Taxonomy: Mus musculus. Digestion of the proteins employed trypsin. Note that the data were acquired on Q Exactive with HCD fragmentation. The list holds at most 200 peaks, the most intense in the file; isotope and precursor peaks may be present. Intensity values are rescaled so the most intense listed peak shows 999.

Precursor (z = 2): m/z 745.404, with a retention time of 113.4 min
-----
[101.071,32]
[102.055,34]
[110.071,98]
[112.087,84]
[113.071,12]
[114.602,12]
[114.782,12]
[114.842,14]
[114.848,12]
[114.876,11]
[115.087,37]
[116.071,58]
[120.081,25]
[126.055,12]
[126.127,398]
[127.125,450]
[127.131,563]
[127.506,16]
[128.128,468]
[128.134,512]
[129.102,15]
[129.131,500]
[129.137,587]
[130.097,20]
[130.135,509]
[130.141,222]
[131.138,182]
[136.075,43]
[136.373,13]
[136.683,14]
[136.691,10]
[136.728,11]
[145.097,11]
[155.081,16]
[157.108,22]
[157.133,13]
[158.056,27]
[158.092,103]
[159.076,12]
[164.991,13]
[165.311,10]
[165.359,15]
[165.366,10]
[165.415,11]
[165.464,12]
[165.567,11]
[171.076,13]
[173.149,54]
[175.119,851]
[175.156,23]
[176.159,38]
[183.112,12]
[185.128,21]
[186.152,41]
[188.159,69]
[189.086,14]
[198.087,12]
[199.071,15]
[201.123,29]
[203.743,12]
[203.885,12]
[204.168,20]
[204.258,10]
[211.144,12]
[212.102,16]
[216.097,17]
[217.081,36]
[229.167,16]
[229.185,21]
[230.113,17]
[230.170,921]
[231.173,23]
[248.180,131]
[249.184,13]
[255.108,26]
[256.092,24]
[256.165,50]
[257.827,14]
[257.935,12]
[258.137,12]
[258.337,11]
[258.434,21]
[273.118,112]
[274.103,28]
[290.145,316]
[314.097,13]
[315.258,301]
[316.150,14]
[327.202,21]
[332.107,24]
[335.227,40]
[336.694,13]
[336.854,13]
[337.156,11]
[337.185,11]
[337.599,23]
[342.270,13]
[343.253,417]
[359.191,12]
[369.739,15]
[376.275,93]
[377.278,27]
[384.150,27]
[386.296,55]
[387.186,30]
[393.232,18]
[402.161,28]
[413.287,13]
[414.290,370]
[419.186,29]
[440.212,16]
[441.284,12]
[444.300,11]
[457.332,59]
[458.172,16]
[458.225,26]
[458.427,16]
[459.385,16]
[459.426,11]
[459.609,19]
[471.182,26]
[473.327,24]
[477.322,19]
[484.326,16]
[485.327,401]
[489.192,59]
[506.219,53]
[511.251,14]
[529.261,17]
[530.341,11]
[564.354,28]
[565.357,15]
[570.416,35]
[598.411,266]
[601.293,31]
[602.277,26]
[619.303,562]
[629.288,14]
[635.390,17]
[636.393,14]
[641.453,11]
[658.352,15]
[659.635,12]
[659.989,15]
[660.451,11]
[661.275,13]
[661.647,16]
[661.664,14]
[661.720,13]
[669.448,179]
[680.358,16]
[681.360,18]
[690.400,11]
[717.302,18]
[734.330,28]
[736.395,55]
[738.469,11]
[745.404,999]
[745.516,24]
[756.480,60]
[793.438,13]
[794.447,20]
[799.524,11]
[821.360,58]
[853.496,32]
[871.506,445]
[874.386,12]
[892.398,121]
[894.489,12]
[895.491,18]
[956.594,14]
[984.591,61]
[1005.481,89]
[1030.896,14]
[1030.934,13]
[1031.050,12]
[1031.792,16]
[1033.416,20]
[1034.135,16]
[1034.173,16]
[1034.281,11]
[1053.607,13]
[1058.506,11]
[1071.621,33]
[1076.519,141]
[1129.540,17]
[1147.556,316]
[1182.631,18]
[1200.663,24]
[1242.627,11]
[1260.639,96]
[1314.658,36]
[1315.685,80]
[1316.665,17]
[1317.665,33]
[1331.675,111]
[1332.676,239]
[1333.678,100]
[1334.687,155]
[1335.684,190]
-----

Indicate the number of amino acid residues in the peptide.
Peptide length = 12 residues.

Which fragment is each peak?
175.119 y1 +R, 290.145 y2 +D, 419.186 y3 +E, 506.219 y4 +S, 619.303 y5 +I, 734.330 y6 +D, 821.360 y7 +S, 892.398 y8 +A, 1005.481 y9 +L, 1076.519 y10 +A, 1147.556 y11 +A, 343.253 b1 +[TMT6plex]-L, 414.290 b2 +A, 485.327 b3 +A, 598.411 b4 +L, 669.448 b5 +A, 756.480 b6 +S, 871.506 b7 +D, 984.591 b8 +I, 1071.621 b9 +S, 1200.663 b10 +E, 1315.685 b11 +D, 157.108 y1-18, 158.092 y1-17, 273.118 y2-17, 402.161 y3-17, 489.192 y4-17, 601.293 y5-18, 602.277 y5-17, 717.302 y6-17, 874.386 y8-18, 1058.506 y10-18, 1129.540 y11-18, 738.469 b6-18, 853.496 b7-18, 1053.607 b9-18, 315.258 a1, 386.296 a2, 457.332 a3, 570.416 a4, 641.453 a5, 956.594 a8, 736.395 p-18(2+), 745.404 p(2+), 157.133 internal AL-28, 159.076 internal AS, 183.112 internal IS-18, 185.128 internal AL, 189.086 internal SE-28, 199.071 internal SE-18, 201.123 internal IS, 217.081 internal SE, 256.092 internal ASD-18, 256.165 internal AAL, 274.103 internal ASD, 314.097 internal SED-18, 316.150 internal SDI, 327.202 internal AALA, 332.107 internal SED, 387.186 internal LASD, 102.055 imm(E), 112.087 imm(R-17), 230.170 cleaved tag, 126.127 reporter ion, 127.125 reporter ion, 127.131 reporter ion, 128.128 reporter ion, 128.134 reporter ion, 129.131 reporter ion, 129.137 reporter ion, 130.135 reporter ion, 130.141 reporter ion, 131.138 reporter ion, 231.173 cleaved tag 13C

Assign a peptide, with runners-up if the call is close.
  [TMT6plex]-LAALASDISEDR | 99%